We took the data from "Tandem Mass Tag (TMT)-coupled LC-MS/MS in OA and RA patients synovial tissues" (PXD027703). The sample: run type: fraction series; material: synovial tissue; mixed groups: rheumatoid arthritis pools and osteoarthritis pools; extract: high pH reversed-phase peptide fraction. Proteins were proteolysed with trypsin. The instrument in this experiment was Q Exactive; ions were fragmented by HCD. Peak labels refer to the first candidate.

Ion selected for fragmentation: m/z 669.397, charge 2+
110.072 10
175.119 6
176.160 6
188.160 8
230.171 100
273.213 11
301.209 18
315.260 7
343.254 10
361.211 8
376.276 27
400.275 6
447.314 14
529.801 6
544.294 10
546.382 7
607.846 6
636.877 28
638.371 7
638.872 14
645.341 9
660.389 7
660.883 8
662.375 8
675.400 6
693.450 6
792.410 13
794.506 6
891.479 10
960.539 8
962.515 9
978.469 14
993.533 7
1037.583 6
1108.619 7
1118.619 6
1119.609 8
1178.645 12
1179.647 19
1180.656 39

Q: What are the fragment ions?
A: y1 = 376.276, y2 = 447.314, y3 = 546.382, y4 = 693.450, y5 = 794.506, y7 = 1037.583, b1 = 301.209, b3 = 544.294, b4 = 645.341, b5 = 792.410, b6 = 891.479, b7 = 962.515, a1 = 273.213, prec-H2O(2+) = 660.389, prec-NH3(2+) = 660.883, tag ion = 230.171

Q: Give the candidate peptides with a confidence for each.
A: [+229.1629]-ANETFVAK[+229.1629] (prob. 0.99)

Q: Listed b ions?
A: b1, b3, b4, b5, b6 and b7.

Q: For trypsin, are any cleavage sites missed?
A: None present.